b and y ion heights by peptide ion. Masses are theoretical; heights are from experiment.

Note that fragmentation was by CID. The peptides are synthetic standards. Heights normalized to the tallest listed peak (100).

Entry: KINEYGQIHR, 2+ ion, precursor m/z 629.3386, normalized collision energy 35
(242.186 5) = b2
(305.675 1) = y5^2
(312.178 21) = y2
(353.182 1) = b6^2
(356.229 2) = b3
(387.206 5) = y6^2
(417.211 2) = b7^2
(425.262 17) = y3
(451.728 7) = y7^2
(473.753 3) = b8^2
(485.272 12) = b4
(508.749 52) = y8^2
(542.283 8) = b9^2
(553.320 15) = y4
(565.291 69) = y9^2
(610.342 71) = y5
(648.335 10) = b5
(705.357 6) = b6
(773.405 87) = y6
(833.415 8) = b7
(902.448 35) = y7
(946.499 13) = b8
(1016.491 100) = y8
(1083.558 34) = b9
(1129.575 34) = y9

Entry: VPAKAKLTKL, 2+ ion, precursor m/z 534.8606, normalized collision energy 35
(197.128 3) = b2
(260.197 4) = y2
(268.166 3) = b3
(298.200 1) = b6^2
(301.715 1) = y5^2
(361.245 3) = y3
(396.261 4) = b4
(401.281 2) = y7^2
(405.266 1) = b8^2
(436.800 6) = y8^2
(467.298 3) = b5
(469.313 86) = b9^2
(474.329 3) = y4
(485.326 100) = y9^2
(595.393 3) = b6
(602.424 3) = y5
(673.461 11) = y6
(708.477 3) = b7
(801.556 6) = y7
(809.524 7) = b8
(872.593 11) = y8
(937.619 1) = b9
(969.646 2) = y9

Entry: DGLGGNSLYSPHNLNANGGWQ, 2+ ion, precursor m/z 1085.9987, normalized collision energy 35
(333.156 3) = y2
(343.161 1) = b4
(390.177 1) = y3
(400.183 1) = b5
(447.199 4) = y4
(514.226 5) = b6
(561.242 6) = y5
(601.258 3) = b7
(604.284 1) = y11^2
(632.279 8) = y6
(713.341 1) = b14^2
(714.342 7) = b8
(729.331 7) = y13^2
(746.322 12) = y7
(770.363 1) = b15^2
(785.873 2) = y14^2
(805.882 3) = b16^2
(829.390 1) = y15^2
(859.406 35) = y8
(862.903 6) = b17^2
(877.405 33) = b9
(886.411 3) = y16^2
(891.414 5) = b18^2
(914.922 5) = y17^2
(919.924 10) = b19^2
(943.432 22) = y18^2
(964.437 22) = b10
(973.449 7) = y9
(999.974 18) = y19^2
(1012.964 75) = b20^2
(1028.485 27) = y20^2
(1061.490 14) = b11
(1110.508 30) = y10
(1198.549 5) = b12
(1207.560 58) = y11
(1294.592 100) = y12
(1312.592 9) = b13
(1425.676 18) = b14
(1457.656 37) = y13
(1539.719 14) = b15
(1570.740 10) = y14
(1610.756 18) = b16
(1657.772 7) = y15
(1724.799 14) = b17
(1771.815 1) = y16
(1781.820 3) = b18
(1828.836 1) = y17
(1838.842 7) = b19
(1885.858 1) = y18